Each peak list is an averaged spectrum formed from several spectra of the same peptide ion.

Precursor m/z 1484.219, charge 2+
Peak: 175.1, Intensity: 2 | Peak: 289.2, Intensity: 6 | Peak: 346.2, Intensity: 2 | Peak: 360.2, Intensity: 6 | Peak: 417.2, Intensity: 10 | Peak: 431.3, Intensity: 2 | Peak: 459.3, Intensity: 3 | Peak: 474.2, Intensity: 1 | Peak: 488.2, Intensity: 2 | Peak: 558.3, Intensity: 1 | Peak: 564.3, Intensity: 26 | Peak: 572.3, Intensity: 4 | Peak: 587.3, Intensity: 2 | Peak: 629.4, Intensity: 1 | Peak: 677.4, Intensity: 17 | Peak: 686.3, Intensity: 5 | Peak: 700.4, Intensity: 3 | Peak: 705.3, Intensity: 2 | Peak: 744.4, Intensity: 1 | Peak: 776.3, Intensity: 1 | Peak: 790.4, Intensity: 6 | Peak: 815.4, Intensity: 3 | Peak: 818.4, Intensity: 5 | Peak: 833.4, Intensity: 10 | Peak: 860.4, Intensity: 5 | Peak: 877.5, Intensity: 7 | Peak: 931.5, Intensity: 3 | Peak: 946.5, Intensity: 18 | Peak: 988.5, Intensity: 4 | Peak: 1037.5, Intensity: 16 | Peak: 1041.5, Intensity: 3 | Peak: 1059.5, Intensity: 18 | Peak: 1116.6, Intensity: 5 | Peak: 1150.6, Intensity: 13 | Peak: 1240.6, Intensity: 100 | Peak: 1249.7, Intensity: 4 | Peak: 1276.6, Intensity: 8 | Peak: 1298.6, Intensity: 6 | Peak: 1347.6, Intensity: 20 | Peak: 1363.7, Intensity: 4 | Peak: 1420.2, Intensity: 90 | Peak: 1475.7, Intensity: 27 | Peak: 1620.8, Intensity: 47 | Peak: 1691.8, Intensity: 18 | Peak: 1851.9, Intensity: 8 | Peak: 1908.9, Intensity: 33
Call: GAPFDPTFILGC(+57.02)APC(+57.02)NVIC(+57.02)SIIFQNR - near certain, 99%
Mods: carbamidomethylation on C12, carbamidomethylation on C15 and carbamidomethylation on C19
Formula: C132H203N35O37S3
Monoisotopic mass: 2966.4241 Da
Matched intensity: 87%
Taxon: Rattus norvegicus
Order not fixed by the main ion series: G1-A2, P3-D5, P6-T7, P14-C15
Peaks accounted for:
Peak: 175.1, Intensity: 2 [y1] | Peak: 289.2, Intensity: 6 [y2] | Peak: 346.2, Intensity: 2 [?] | Peak: 360.2, Intensity: 6 [?] | Peak: 417.2, Intensity: 10 [y3] | Peak: 431.3, Intensity: 2 [?] | Peak: 459.3, Intensity: 3 [?] | Peak: 474.2, Intensity: 1 [?] | Peak: 488.2, Intensity: 2 [b5] | Peak: 558.3, Intensity: 1 [?] | Peak: 564.3, Intensity: 26 [y4] | Peak: 572.3, Intensity: 4 [?] | Peak: 587.3, Intensity: 2 [?] | Peak: 629.4, Intensity: 1 [?] | Peak: 677.4, Intensity: 17 [y5] | Peak: 686.3, Intensity: 5 [b7] | Peak: 700.4, Intensity: 3 [?] | Peak: 705.3, Intensity: 2 [?] | Peak: 744.4, Intensity: 1 [?] | Peak: 776.3, Intensity: 1 [?] | Peak: 790.4, Intensity: 6 [y6] | Peak: 815.4, Intensity: 3 [b8-H2O] | Peak: 818.4, Intensity: 5 [?] | Peak: 833.4, Intensity: 10 [b8] | Peak: 860.4, Intensity: 5 [y7-NH3] | Peak: 877.5, Intensity: 7 [y7] | Peak: 931.5, Intensity: 3 [?] | Peak: 946.5, Intensity: 18 [b9] | Peak: 988.5, Intensity: 4 [?] | Peak: 1037.5, Intensity: 16 [y8] | Peak: 1041.5, Intensity: 3 [b10-H2O] | Peak: 1059.5, Intensity: 18 [b10] | Peak: 1116.6, Intensity: 5 [b11] | Peak: 1150.6, Intensity: 13 [y9] | Peak: 1240.6, Intensity: 100 [y21++] | Peak: 1249.7, Intensity: 4 [y10] | Peak: 1276.6, Intensity: 8 [b12] | Peak: 1298.6, Intensity: 6 [?] | Peak: 1347.6, Intensity: 20 [b13] | Peak: 1363.7, Intensity: 4 [y11] | Peak: 1420.2, Intensity: 90 [y24++] | Peak: 1475.7, Intensity: 27 [?] | Peak: 1620.8, Intensity: 47 [y13] | Peak: 1691.8, Intensity: 18 [y14] | Peak: 1851.9, Intensity: 8 [y15] | Peak: 1908.9, Intensity: 33 [y16]

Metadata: The sample comes from Rattus norvegicus. Peptides were fragmented with CID. Fragments were measured at unit resolution, so match them within 0.5 m/z.